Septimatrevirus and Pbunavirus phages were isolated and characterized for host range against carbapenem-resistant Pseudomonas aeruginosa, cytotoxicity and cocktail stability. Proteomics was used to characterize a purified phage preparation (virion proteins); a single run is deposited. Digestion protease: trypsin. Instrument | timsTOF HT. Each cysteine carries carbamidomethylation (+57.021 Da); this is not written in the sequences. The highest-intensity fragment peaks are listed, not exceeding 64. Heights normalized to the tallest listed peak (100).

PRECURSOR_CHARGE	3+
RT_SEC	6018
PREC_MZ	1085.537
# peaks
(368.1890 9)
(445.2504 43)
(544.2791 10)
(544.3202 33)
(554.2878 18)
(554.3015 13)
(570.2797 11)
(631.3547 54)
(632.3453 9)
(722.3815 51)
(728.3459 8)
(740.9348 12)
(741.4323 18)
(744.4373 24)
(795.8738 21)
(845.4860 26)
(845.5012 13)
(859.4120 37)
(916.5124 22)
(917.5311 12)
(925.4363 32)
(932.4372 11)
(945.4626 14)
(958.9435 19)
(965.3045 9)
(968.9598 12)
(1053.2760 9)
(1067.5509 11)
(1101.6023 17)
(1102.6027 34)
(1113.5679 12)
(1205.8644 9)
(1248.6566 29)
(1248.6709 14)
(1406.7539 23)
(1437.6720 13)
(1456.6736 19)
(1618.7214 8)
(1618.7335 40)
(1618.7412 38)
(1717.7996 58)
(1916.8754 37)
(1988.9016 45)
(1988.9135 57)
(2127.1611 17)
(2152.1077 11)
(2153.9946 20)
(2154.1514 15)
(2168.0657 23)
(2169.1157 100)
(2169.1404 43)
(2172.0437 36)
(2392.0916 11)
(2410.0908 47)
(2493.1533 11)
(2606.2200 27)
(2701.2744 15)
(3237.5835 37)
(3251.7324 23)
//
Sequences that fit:
- VAAGSPAPAPGDFTSEYVMSAFGQATISVGNVR 90%
Modifications: none; Molecular formula: C143H220N38O47S; Explained intensity: 43%; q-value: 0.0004; Precursor neutral mass: 3253.589 Da; Specificity: one end was not made by the enzyme
Interpreted peaks: b5-H2O at 368.1890, y4 at 445.2504, y5 at 544.3202, b7 at 554.2878, y6 at 631.3547, b9 at 722.3815, y7 at 744.4373, y8 at 845.4860, y9 at 916.5124, y11 at 1101.6023, y12 at 1248.6709, y14 at 1406.7539, b16-H2O at 1437.6720, b17 at 1618.7412, b18 at 1717.7996, b21-H2O at 1988.9016, b22 at 2153.9946, b25-H2O at 2392.0916, b25 at 2410.0908, b26-H2O at 2493.1533, b27-H2O at 2606.2200, y26 at 2701.2744